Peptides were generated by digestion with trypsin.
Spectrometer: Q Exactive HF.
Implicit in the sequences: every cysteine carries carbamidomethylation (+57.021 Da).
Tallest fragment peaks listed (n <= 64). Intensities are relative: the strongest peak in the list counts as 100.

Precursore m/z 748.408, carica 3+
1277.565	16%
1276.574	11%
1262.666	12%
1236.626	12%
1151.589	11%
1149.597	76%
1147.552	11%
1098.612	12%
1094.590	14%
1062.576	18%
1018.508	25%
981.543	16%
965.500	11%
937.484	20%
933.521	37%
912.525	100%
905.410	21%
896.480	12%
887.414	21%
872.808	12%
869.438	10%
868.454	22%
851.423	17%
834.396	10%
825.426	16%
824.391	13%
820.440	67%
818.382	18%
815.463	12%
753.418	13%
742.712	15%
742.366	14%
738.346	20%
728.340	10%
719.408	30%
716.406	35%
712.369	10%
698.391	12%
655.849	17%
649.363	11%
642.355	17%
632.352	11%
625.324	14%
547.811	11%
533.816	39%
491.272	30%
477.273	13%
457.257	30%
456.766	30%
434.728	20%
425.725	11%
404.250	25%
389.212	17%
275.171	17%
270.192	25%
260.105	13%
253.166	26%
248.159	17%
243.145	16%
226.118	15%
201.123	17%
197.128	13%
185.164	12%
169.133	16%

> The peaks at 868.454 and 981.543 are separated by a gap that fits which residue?
The match is leucine or isoleucine (L/I): gap 113.089, residue mass 113.084.

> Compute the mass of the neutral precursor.
That works out to 2242.202 Da: (m/z − 1.00728) × 3.

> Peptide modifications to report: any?
Negative.

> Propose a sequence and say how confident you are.
1) IRPEEKDLISELTSLDGVTK [99%]

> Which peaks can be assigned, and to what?
y2+	248.159
y4+	404.250
y6+	632.352
y8+	820.440
y9+	933.521
y10+	1062.576
y11+	1149.597
y12+	1262.666
b2+	270.192
b5+	625.324
b6+	753.418
b7+	868.454
b7++	434.728
b8+	981.543
b8++	491.272
b9++	547.811
b11++	655.849
b2-NH3+	253.166
b7-NH3+	851.423
b7-H2O++	425.725
Probably co-isolated: KTGESSEVSIEELSDFINKQ (3+), giving y2+ 275.171, y3+ 389.212, y5+ 649.363, b8+ 818.382, b10+ 1018.508, b11+ 1147.552